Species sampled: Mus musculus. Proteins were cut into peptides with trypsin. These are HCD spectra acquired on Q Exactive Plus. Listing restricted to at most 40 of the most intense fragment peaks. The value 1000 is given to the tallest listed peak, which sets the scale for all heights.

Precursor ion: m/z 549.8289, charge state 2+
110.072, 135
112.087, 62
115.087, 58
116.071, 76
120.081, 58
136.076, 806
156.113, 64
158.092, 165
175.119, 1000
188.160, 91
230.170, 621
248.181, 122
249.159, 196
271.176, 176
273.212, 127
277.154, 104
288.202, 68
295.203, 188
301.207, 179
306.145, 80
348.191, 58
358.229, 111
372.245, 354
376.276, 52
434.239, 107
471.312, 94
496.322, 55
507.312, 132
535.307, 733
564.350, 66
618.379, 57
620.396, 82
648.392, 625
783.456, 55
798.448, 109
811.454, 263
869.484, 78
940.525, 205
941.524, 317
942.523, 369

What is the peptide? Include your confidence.
1. [TMT6plex]-AAYIYIR: 99%

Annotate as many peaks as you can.
112.087 Imm-R-NH3
136.076 Imm-Y
158.092 y1-NH3
175.119 y1
230.170 intact tag
249.159 int YI-CO
271.176 y2-NH3
273.212 a1
277.154 int YI
288.202 y2
301.207 b1
348.191 int AYI
372.245 b2
434.239 y3-NH3
507.312 a3
535.307 b3
564.350 y4
620.396 a4
648.392 b4
783.456 a5
798.448 y6
811.454 b5

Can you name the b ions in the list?
b1, b2, b3, b4 and b5.

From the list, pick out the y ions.
y1, y2, y4 and y6.

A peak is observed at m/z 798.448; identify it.
You are looking at y6 at m/z 798.448, which corresponds to the last 6 residues (AYIYIR), charge 1+.

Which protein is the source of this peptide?
NADH dehydrogenase [ubiquinone] flavoprotein 1, mitochondrial (Ndufv1, Q91YT0), residues 153 to 159.